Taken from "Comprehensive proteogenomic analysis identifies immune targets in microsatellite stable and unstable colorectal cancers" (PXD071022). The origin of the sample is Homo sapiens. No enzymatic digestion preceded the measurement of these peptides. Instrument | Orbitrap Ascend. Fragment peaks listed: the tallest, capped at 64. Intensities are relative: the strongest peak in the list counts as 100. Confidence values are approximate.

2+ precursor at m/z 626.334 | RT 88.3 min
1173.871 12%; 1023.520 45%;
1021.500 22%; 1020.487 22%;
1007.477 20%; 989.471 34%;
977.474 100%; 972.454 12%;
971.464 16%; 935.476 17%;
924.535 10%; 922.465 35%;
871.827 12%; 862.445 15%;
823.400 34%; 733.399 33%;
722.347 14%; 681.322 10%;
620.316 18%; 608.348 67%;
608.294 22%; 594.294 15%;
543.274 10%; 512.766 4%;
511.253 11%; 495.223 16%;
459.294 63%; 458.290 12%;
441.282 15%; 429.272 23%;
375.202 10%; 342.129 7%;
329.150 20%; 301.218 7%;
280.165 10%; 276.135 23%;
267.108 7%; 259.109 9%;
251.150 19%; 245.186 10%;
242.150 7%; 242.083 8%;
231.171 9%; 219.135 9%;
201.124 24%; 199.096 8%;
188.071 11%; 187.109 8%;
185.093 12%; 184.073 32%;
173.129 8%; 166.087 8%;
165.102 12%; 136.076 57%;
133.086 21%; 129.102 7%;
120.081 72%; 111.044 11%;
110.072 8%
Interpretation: EHIDINTPSLL (99%)
Mods: none
Chemical formula: C55H90N14O19
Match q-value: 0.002
Source protein: Arrestin domain-containing protein 3 (ARRDC3, Q96B67)
Residues: 160-170
Organism: Homo sapiens
Neutral mass: 1250.653 Da
Residues the ladder does not order: E1-H2, I3-D4, P8-S9
Fragment annotation:
245.186	y2
429.272	y4
267.108	b2
495.223	b4
608.294	b5
722.347	b6
823.400	b7
1007.477	b9
989.471	b9-H2O
110.072	imm H